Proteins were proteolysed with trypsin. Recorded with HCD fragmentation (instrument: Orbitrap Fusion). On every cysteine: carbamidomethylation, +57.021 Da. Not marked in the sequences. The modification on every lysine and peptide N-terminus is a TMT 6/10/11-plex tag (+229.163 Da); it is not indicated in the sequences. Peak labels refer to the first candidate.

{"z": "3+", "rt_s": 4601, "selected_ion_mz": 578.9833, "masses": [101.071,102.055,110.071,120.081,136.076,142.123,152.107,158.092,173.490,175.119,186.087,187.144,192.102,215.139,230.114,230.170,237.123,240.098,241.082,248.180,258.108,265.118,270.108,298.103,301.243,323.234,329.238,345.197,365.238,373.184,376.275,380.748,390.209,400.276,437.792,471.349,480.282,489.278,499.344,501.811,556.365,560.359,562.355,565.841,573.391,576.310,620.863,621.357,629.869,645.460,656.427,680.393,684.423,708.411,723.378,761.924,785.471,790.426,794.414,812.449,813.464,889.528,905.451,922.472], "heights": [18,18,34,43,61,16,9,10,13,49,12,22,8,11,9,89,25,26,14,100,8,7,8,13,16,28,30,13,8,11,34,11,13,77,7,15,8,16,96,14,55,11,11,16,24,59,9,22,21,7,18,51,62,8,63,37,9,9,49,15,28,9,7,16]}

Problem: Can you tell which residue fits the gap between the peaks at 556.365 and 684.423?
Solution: Gap 128.058: glutamine (Q), residue mass 128.059.

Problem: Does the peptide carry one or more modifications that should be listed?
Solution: No modifications to list.

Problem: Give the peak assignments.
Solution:
499.344	b3
230.170	intact tag
400.276	b2
723.378	y6
684.423	b5
576.310	y5
556.365	b4
175.119	y1
794.414	y7
120.081	imm(F)
329.238	b1
813.464	b6
240.098	QE-H2O internal
101.071	imm(Q)
656.427	a5
102.055	imm(E)
922.472	y8
301.243	a1
489.278	y4
471.349	a3
390.209	y3
186.087	GQ internal
373.184	y3-NH3
158.092	y1-NH3
230.114	QE-CO internal
785.471	a6
258.108	QE internal
905.451	y8-NH3

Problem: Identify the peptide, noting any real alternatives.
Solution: VAVGQEQAFSVNTR (almost certain, 99%)